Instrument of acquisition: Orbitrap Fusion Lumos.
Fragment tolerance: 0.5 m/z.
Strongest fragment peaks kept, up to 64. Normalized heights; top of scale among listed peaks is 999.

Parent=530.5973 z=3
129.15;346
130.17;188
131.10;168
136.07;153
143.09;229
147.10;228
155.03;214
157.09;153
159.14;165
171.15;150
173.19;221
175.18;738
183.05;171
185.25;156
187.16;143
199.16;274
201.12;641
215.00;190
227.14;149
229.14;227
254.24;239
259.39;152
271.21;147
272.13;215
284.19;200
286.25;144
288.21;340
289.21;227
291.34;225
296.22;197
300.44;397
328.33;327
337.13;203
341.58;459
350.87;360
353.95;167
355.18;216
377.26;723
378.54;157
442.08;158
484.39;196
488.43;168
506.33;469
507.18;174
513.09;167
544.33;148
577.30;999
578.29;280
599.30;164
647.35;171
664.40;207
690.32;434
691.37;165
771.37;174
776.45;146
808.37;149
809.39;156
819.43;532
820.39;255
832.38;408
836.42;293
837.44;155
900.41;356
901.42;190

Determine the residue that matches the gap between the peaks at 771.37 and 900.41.
Measured gap 129.04 versus residue mass 129.04: a match to glutamate (E).

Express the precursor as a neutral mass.
1588.770 Da, where the mass equals 3 times (m/z − 1.00728).

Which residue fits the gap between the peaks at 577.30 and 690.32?
Measured gap 113.02 versus residue mass 113.08: a match to leucine or isoleucine (L/I).

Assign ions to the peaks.
y1 +R (175.18); y3 +AM (377.26); y4 +E (506.33); y5 +A (577.30); y6 +L (690.32); y7 +E (819.43); b2 +TP (199.16); b3 +R (355.18); b5 +PM[Oxidation] (599.30); b5²⁺ (300.44); b6²⁺ +T (350.87); b7 +A (771.37); b8 +E (900.41); y2-H2O (288.21); a2 (171.15); y4+i (507.18); y5+i (578.29); y6+i (691.37); y7+i (820.39); b8+i (901.42)

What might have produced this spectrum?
{"TPRPM[Oxidation]TAELAEAMR": "very high, 99%"}

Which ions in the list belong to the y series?
y1, y3, y4, y5, y6 and y7.

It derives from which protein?
Contactin-associated protein 1 (Cntnap1, O54991), residues 1228 to 1241.

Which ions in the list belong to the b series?
b2, b3, b5, b6, b7 and b8.